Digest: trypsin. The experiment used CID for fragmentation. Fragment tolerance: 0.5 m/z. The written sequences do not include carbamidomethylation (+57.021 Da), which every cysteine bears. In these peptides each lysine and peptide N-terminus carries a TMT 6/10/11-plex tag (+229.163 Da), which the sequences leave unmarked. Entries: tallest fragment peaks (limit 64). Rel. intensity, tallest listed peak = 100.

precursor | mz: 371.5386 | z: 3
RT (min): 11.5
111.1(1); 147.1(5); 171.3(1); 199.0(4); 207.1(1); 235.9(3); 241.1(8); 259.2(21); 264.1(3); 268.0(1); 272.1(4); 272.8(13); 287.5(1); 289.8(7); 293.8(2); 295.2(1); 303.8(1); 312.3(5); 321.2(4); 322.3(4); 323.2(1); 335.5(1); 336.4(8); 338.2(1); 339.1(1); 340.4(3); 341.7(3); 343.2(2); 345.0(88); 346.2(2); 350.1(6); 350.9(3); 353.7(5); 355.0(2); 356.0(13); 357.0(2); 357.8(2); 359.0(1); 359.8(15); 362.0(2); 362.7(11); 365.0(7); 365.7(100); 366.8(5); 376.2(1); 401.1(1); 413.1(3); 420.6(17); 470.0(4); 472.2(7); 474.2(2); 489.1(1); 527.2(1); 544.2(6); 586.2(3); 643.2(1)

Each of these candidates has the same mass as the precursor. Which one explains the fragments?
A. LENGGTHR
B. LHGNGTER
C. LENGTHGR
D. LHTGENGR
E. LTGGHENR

A fits best.

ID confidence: 0.99
Marked peaks:
  365.7 p-H2O 3+
  472.2 b(2)
  322.3 b(4) 2+
  321.2 y(6) 2+
  586.2 b(3)
  264.1 y(5) 2+
  413.1 y(3)